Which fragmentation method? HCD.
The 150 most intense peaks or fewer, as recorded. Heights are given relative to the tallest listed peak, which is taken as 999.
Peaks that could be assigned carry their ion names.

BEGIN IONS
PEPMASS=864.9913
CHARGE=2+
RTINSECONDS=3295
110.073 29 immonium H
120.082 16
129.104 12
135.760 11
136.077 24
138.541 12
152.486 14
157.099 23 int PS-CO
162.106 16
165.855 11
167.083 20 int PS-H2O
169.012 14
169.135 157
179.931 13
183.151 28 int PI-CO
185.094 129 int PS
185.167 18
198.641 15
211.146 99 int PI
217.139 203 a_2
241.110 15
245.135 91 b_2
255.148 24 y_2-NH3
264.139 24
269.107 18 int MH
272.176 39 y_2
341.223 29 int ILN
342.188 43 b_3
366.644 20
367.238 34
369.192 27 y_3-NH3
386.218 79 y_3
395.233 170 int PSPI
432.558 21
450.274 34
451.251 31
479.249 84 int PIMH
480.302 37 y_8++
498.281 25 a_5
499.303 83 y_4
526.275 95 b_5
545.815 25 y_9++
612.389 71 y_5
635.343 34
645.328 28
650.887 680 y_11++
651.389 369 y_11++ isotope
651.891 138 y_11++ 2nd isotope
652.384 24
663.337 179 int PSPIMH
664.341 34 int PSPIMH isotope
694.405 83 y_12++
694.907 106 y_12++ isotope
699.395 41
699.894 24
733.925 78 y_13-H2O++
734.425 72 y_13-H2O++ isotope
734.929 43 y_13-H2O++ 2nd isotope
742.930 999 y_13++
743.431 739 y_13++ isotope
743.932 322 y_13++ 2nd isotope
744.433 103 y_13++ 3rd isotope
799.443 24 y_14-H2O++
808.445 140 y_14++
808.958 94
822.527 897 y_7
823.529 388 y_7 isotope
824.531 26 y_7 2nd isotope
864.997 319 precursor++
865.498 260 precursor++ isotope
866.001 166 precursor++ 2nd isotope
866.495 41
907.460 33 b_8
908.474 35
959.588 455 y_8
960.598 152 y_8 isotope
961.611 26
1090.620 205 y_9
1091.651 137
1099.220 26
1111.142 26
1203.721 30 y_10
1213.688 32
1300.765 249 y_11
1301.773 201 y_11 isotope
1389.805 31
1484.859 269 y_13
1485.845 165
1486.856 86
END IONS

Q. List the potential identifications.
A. LMPSPIMHPLILNPR (0.99)

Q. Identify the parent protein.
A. Transcription factor ETV6 (ETV6, P41212), residues 268 to 282.

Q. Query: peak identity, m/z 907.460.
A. The peak at m/z 907.460 is the ion b_8, which here means the first 8 residues (LMPSPIMH), charge 1+.

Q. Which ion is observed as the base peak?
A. m/z 742.930 represents y_13++, namely the last 13 residues (PSPIMHPLILNPR), charge 2+.